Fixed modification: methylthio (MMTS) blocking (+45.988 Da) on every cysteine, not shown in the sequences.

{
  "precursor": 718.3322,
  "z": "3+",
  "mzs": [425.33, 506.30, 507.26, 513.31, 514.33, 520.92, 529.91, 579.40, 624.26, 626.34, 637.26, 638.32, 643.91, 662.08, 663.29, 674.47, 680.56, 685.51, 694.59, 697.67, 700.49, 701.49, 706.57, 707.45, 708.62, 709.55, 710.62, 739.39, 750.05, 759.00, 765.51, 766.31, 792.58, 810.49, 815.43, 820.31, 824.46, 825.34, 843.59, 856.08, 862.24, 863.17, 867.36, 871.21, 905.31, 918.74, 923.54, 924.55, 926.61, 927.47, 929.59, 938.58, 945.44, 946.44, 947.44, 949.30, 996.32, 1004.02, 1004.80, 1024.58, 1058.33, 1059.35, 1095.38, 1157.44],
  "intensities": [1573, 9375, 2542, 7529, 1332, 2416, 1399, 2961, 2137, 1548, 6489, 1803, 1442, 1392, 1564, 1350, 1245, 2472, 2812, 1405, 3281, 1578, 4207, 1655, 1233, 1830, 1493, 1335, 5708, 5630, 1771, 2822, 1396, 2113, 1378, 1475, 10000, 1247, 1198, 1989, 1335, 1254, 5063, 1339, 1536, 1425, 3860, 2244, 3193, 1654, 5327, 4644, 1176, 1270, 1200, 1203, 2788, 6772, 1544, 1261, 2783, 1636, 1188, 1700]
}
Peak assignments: y4 at 506.30, y5 at 637.26, y6 at 766.31, y7 at 867.36, y8 at 996.32, y9 at 1095.38, y13++ at 765.51, y16++ at 938.58, b5 at 624.26, b8 at 945.44, b9++ at 529.91, b10 at 1157.44, b10++ at 579.40, b11++ at 643.91, b12++ at 694.59, b13++ at 759.00, b14++ at 824.46, b16++ at 946.44, b17++ at 1004.02, b13-H2O++ at 750.05, y4 M+1 at 507.26, y5 M+1 at 638.32
Suggested sequence: NYFAQYGTIVETEMPFDK, 99%
Modified residues: none
Calculated mass: 2151.9823 Da
Precursor mass error: -3.5 ppm
Matched intensity: 49%
Cleavages seen: 11 of 17
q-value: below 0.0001
Protein match: RRM domain-containing protein (BEMITA_LOCUS4238, A0A9P0A3G1)
Residues: 140-157
Neutral mass: 2151.975 Da

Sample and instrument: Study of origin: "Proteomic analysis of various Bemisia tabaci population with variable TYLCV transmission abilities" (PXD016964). The sample originates from Bemisia tabaci. Sample conditions: material: whole adult insects; medium: cotton seedlings. Enzymatic digestion was performed using trypsin. Measurements were performed with LTQ Orbitrap Velos as the instrument. Fragment tolerance: 0.5 m/z.